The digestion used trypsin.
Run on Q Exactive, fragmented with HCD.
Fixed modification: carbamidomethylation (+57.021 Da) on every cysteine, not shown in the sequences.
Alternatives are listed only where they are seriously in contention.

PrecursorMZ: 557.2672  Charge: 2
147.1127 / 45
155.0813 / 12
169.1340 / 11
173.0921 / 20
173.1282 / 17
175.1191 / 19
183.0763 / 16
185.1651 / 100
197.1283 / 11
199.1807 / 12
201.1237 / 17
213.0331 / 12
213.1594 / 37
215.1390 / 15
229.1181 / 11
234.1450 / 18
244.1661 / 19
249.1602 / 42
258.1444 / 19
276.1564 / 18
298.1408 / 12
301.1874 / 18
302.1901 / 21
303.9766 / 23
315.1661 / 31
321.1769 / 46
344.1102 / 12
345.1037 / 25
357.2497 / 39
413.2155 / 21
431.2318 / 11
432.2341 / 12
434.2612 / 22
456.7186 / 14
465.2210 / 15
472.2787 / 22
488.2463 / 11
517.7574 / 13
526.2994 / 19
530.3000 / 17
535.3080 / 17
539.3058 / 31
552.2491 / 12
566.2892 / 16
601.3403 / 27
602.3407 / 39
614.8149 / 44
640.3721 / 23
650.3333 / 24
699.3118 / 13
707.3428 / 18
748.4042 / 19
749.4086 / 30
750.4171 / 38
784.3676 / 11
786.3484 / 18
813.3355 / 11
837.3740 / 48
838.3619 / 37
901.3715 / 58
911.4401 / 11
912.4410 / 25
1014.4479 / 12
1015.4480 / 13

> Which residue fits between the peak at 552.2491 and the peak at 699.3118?
For a gap of 147.0627, the match is phenylalanine (F), with residue mass 147.0684.

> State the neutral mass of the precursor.
The calculation (m/z − 1.00728) × 2 returns 1112.520 Da.

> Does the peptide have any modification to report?
Yes. On the peptide: oxidation on M9.

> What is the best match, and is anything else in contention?
#1 VLDSFSNGM[+15.9949]K, high, 99%

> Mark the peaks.
| m/z | ion |
|---|---|
| 185.1651 | a2 |
| 901.3715 | y8 |
| 837.3740 | y8-CH4SO |
| 147.1127 | y1 |
| 213.1594 | b2 |
| 786.3484 | y7 |
| 465.2210 | y4 |
| 699.3118 | y6 |
| 1015.4480 | y9 isotope |
| 1014.4479 | y9 |
| 552.2491 | y5 |
| 488.2463 | y5-CH4SO |

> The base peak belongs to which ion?
m/z 185.1651: a2, the first 2 residues (VL), charge 1+, minus CO.

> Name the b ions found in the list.
b2.